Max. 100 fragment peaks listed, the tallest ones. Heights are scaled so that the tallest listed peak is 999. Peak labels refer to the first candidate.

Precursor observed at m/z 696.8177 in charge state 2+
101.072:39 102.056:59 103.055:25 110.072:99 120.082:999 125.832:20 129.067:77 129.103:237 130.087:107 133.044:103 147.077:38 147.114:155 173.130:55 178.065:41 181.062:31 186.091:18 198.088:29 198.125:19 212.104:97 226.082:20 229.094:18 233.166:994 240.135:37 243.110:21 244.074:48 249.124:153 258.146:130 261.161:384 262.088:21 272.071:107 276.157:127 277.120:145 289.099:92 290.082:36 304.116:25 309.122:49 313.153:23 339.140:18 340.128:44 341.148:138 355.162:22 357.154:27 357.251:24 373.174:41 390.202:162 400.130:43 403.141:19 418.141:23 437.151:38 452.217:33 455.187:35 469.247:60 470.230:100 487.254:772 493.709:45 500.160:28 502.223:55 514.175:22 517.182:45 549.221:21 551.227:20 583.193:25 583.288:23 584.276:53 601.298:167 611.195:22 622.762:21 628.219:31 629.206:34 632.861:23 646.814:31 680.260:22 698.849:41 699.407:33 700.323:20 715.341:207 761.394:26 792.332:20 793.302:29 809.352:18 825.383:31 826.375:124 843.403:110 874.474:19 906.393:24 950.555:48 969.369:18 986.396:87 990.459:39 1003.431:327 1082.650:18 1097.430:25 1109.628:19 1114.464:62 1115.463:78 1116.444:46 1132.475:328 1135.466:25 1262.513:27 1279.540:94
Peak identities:
* 120.082 = imm F
* 233.166 = a2
* 487.254 = y4
* 261.161 = b2
* 1132.475 = y9
* 1003.431 = b8
* 129.103 = y1-H2O
* 715.341 = y6
* 601.298 = y5
* 390.202 = b3
* 147.114 = y1
* 249.124 = int(FE-CO)
* 277.120 = int(FE)
* 341.148 = int(PNE)
* 258.146 = y2-H2O
* 276.157 = y2
* 826.375 = y7-NH3
* 843.403 = y7
* 130.087 = y1-NH3
* 272.071 = int(EC(+57.02)-H2O)
* 133.044 = imm C(cam)
* 470.230 = y4-NH3
* 212.104 = int(NP)
* 1279.540 = y10
* 289.099 = int(C(+57.02)Q)
* 986.396 = b8-NH3
* 1115.463 = y9-NH3
* 1114.464 = y9-H2O
* 469.247 = y4-H2O
* 102.056 = imm E
* 502.223 = y8²⁺
* 584.276 = y5-NH3
* 517.182 = int(C(+57.02)QNN)
* 493.709 = y8-NH3²⁺
* 400.130 = int(EC(+57.02)Q-H2O)
* 373.174 = y3-NH3
* 101.072 = imm Q
* 437.151 = int(FEC(+57.02))
* 290.082 = int(EC(+57.02))
* 825.383 = y7-H2O
* 357.154 = int(QNN)
* 1262.513 = y10-NH3
* 906.393 = b7
* 583.288 = y5-H2O
* 418.141 = int(EC(+57.02)Q)
* 262.088 = int(EC(+57.02)-CO)
* 243.110 = int(QN)
* 792.332 = b6
* 403.141 = int(C(+57.02)QN)
* 229.094 = int(NN)
Sequence: IFEC(+57.02)QNNPNEK
Confidence: almost certain, 99%
PTMs: carbamidomethylation on C4
Formula: C58H89N17O21S
Monoisotopic mass: 1391.6140 Da
Intensity explained: 83%
Bonds covered: 10 of 10
Source protein: Importin subunit alpha (CAALFM_C500150CA, A0A1D8PMU8)
Position in protein: 484-494
Organism: Candida albicans
Measured neutral mass: 1391.621 Da

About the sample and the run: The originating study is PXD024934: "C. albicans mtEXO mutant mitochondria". Organism(s): Candida albicans. Sample conditions: material: isolated mitochondria; extract: FASP trypsin digest. Cleaved with trypsin. Run on LTQ Orbitrap Elite, fragmented with HCD.